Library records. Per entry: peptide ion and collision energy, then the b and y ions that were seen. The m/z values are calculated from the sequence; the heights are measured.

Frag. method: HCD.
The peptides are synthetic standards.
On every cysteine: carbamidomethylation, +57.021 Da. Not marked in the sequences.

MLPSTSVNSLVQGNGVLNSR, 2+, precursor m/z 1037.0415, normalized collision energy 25
175.119	1	y_1
245.132	2	b_2
262.151	3	y_2
376.194	5	y_3
489.278	7	y_4
588.346	1	y_5
645.368	4	y_6
716.365	1	b_7
759.411	2	y_7
816.432	14	y_8
822.937	1	y_16++
830.408	2	b_8
914.979	100	y_18++
917.440	1	b_9
944.491	18	y_9
971.521	3	y_19++
1030.524	2	b_10
1043.559	14	y_10
1129.592	3	b_11
1156.643	6	y_11
1243.675	9	y_12
1257.651	2	b_12
1357.718	18	y_13
1456.787	4	y_14
1543.819	8	y_15
1644.866	3	y_16
1731.898	1	y_17
1828.951	5	y_18

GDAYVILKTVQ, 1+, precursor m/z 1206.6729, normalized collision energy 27
147.076	2	y_1
244.093	3	b_3
246.145	2	y_2
347.193	3	y_3
407.156	20	b_4
475.287	53	y_4
506.225	68	b_5
588.372	46	y_5
619.309	100	b_6
701.456	24	y_6
732.393	68	b_7
800.524	5	y_7
860.488	18	b_8
961.535	99	b_9
963.587	2	y_8
1034.625	14	y_9
1060.604	56	b_10

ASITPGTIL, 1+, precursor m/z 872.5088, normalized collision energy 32
159.076	1	b_2
245.186	3	y_2
272.160	5	b_3
346.234	2	y_3
373.208	19	b_4
403.255	2	y_4
470.261	5	b_5
500.308	100	y_5
527.282	3	b_6
601.356	13	y_6
628.330	5	b_7
741.414	3	b_8

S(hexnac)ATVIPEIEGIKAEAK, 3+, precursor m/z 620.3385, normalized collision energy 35
147.113	5	y_1
218.150	12	y_2
347.193	2	y_3
418.230	9	y_4
479.782	3	y_9++
544.303	5	y_10++
546.325	23	y_5
592.830	51	y_11++
649.372	9	y_12++
659.409	3	y_6
716.430	17	y_7
845.473	13	y_8
958.557	12	y_9
1087.599	5	y_10
1184.652	100	y_11
1297.736	11	y_12
1396.805	1	y_13

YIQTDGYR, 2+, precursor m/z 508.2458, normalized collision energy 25
175.119	3	y_1
255.619	2	y_4++
277.155	29	b_2
338.182	2	y_2
370.172	15	y_6++
395.204	9	y_3
405.213	10	b_3
426.714	6	y_7++
506.261	2	b_4
510.231	18	y_4
611.278	40	y_5
739.337	100	y_6
852.421	5	y_7

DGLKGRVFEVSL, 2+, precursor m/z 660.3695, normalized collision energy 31
132.102	23	y_1
173.056	5	b_2
219.134	89	y_2
286.140	9	b_3
314.182	2	b_6++
318.202	7	y_3
437.251	14	b_8++
447.245	3	y_4
501.772	100	b_9++
517.803	19	y_9++
551.306	94	b_10++
574.345	7	y_10++
594.822	61	b_11++
602.856	43	y_11++
627.357	6	b_6
726.426	6	b_7
849.483	2	y_7
873.494	11	b_8
906.504	41	y_8
1002.537	41	b_9
1034.599	18	y_9
1101.605	30	b_10
1188.637	6	b_11

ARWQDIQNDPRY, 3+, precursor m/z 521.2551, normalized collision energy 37
182.081	2	y_1
228.146	6	b_2
271.645	1	b_4++
329.159	3	b_5++
338.182	2	y_2
414.225	3	b_3
435.235	100	y_3
542.283	7	b_4
657.310	74	b_5
664.305	5	y_5
770.394	7	b_6
792.363	7	y_6
898.453	1	b_7

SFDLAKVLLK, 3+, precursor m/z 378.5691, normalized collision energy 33
147.113	100	y_1
235.108	51	b_2
260.197	60	y_2
300.726	6	y_5++
336.244	17	y_6++
350.135	43	b_3
373.281	55	y_3
392.786	23	y_7++
450.300	34	y_8++
472.349	51	y_4
523.834	6	y_9++
534.256	4	b_5
600.444	55	y_5
671.481	100	y_6
784.565	26	y_7
899.592	15	y_8

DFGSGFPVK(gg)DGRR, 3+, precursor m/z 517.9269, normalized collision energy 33
175.119	3	y_1
263.103	6	b_2
320.124	2	b_3
388.242	3	y_3
471.267	13	y_7++
544.802	4	y_8++
573.312	15	y_9++
616.828	17	y_10++
645.339	100	y_11++

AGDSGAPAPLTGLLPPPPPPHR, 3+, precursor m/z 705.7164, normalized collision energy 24
331.125	1	b_4
350.698	9	y_6++
399.224	10	y_7++
447.751	100	y_8++
459.183	8	b_6
504.293	1	y_9++
603.336	2	y_5
627.273	3	b_8
700.389	8	y_6
744.938	3	y_14++
797.442	14	y_7
828.983	17	y_16++
864.501	3	y_17++
893.012	4	y_18++
894.494	46	y_8
936.528	1	y_19++
995.479	8	b_12
1007.578	1	y_9
1108.563	15	b_13
1221.647	29	b_14

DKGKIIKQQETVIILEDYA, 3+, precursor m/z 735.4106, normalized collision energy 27
253.118	29	y_2
368.145	5	y_3
429.246	3	b_4
497.188	3	y_4
542.330	3	b_5
584.838	2	b_10++
610.272	3	y_5
635.362	3	b_11++
655.414	7	b_6
684.896	24	b_12++
723.356	1	y_6
741.438	74	b_13++
783.509	1	b_7
797.980	100	b_14++
854.522	41	b_15++
919.043	19	b_16++
976.557	87	b_17++
1039.626	1	b_9
1058.088	2	b_18++
1368.785	1	b_12

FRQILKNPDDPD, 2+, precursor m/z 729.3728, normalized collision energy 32
231.098	87	y_2
304.177	6	b_2
346.124	23	y_3
450.774	24	b_7++
545.319	10	b_4
556.814	36	b_9++
558.204	27	y_5
614.328	100	b_10++
658.404	29	b_5
786.498	46	b_6
900.541	49	b_7
1112.621	14	b_9
1227.648	49	b_10

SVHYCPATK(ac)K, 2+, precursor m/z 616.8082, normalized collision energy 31
147.113	16	y_1
187.108	3	b_2
317.218	27	y_2
324.167	69	b_3
418.266	17	y_3
487.230	16	b_4
489.303	4	y_4
523.758	100	y_8++
573.292	3	y_9++
586.356	51	y_5
647.261	17	b_5
746.387	36	y_6
815.350	4	b_7
909.450	38	y_7
916.398	5	b_8
1046.509	7	y_8
1086.504	2	b_9

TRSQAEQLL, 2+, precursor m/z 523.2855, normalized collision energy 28
132.102	14	y_1
245.186	20	y_2
258.156	3	b_2
272.646	2	b_5++
337.167	15	b_6++
373.245	2	y_3
401.196	22	b_7++
457.738	12	b_8++
473.247	7	b_4
544.284	14	b_5
673.326	32	b_6
801.385	100	b_7
914.469	23	b_8